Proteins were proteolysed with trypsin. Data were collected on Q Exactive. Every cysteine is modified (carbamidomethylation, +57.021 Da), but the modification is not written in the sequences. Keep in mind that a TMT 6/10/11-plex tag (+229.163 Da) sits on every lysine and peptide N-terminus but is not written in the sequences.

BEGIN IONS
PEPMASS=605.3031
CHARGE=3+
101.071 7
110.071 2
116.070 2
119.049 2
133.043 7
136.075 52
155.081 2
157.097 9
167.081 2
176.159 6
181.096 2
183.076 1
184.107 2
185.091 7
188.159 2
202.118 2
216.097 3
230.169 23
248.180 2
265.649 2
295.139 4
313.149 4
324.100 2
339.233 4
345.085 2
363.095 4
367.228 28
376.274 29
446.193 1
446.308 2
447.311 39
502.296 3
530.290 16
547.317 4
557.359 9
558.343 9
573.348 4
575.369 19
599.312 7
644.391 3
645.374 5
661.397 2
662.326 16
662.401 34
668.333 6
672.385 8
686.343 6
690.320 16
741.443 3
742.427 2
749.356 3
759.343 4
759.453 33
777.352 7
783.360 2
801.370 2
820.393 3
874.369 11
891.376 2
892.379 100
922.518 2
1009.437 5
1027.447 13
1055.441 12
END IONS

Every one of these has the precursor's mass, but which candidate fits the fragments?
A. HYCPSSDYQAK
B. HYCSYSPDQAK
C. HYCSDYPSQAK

C, which is HYCSDYPSQAK. Matching the b and y ions to the spectrum gives 7 for A, 9 for B and 13 for C.

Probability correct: 0.99
Annotated peaks: y1 376.274, y2 447.311, y3 575.369, y4 662.401, y5 759.453, y6 922.518, b1 367.228, b2 530.290, b2(2+) 265.649, b3 690.320, b4 777.352, b5 892.379, b6 1055.441, y3-H2O 557.359, y3-NH3 558.343, y4-H2O 644.391, y4-NH3 645.374, y5-H2O 741.443, y5-NH3 742.427, b4-H2O 759.343, b5-H2O 874.369, a1 339.233, a2 502.296, a3 662.326, a4 749.356, a6 1027.447, internal-PS-CO 157.097, internal-PS-H2O 167.081, internal-PS 185.091, internal-SQ 216.097, internal-PSQ-H2O 295.139, internal-PSQ 313.149, internal-YC 324.100, internal-CSD-H2O 345.085, internal-CSD 363.095, imm(Q) 101.071, imm(H) 110.071, imm(C(cam)) 133.043, imm(Y) 136.075, whole tag 230.169